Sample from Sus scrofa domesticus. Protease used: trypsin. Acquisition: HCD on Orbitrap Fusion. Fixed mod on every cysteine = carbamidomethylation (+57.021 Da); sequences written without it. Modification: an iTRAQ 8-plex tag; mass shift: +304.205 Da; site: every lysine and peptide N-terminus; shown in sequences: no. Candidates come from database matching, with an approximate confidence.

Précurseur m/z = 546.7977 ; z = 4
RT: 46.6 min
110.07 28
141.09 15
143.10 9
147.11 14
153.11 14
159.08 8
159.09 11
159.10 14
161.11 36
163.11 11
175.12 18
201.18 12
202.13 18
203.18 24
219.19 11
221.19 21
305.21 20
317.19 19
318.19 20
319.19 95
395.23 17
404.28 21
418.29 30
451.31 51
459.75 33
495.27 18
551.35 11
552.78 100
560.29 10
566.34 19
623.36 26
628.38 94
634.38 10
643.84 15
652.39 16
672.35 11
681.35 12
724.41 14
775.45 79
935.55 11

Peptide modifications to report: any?
No modifications to list.

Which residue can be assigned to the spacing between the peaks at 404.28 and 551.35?
Subtraction gives 147.07, which matches the residue mass of phenylalanine (F) (147.07).

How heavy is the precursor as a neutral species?
2183.162 Da; that is (m/z − 1.00728) times 4.

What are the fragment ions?
110.07 immonium H
395.23 b4^2
404.28 b1
451.31 y1
459.75 b5^2
495.27 b6^2
551.35 b2
552.78 b7^2
566.34 y2
623.36 y3
634.38 b3-H2O
643.84 b9-H2O^2
652.39 b3
672.35 b10-H2O^2
681.35 b10^2
724.41 y4

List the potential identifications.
{"VFTHEADLSGVTGDK": "secure"}